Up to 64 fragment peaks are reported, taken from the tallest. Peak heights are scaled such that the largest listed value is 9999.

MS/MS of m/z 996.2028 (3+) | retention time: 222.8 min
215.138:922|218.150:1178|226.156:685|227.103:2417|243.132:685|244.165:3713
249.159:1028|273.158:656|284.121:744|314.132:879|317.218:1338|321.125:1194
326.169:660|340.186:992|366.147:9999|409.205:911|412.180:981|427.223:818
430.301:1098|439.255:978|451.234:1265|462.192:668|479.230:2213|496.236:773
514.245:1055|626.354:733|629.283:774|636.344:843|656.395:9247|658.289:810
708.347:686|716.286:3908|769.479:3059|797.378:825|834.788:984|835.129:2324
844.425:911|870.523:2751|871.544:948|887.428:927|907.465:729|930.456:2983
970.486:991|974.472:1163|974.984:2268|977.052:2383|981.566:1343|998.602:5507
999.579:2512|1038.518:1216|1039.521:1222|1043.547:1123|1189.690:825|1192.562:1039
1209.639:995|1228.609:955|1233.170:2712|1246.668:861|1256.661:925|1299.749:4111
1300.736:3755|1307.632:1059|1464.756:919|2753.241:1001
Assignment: AMYLPDTLSPADQLK(carb)STLQTLPEIVAK (good)
Molecular formula: C133H220N32O43S | Theoretical neutral mass: 2985.5733 Da | Intensity explained: 45% | Cleavages seen: 9 of 26 | Protein match: Mitochondrial proton/calcium exchanger protein (LETM1, O95202) | Residues: 420-446 | Species: Homo sapiens | Neutral mass: 2985.587 Da | Order not fixed by the main ion series: A1-Y3, P5-K15, S16-Q19, P22-E23, A26-K27
Labelled peaks:
  215.14 int TL
  218.15 y2
  227.10 int PE
  243.13 int EI
  284.12 int PAD
  314.13 int PDT
  317.22 y3
  326.17 int LPD
  340.19 int LPE
  366.15 b3
  412.18 int PADQ
  430.30 y4
  439.26 int PEIV
  451.23 a4
  479.23 b4
  514.25 int PDTLS
  656.40 y6
  769.48 y7
  844.43 b15²⁺
  870.52 y8
  887.43 b8-H2O
  981.57 y9-NH3
  1299.75 y12

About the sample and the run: The sample was prepared from Homo sapiens. Experimental condition: strain: LoVo. The protein sample was treated with trypsin for digestion. Fragmentation: HCD.